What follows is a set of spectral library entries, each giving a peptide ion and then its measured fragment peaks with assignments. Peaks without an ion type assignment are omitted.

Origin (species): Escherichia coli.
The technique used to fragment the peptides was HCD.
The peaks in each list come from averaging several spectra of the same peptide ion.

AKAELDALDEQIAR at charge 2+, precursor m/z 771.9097
175.119;24 <y1> / 200.140;39 <b2> / 616.340;20 <y5> / 731.371;28 <y6> / 763.404;100 <p-17^2+> / 915.492;37 <y8>
1143.597;31 <y10> / 1272.636;26 <y11> / 1273.655;19 <y11 isotope> / 1343.685;48 <y12>
Certainty: confident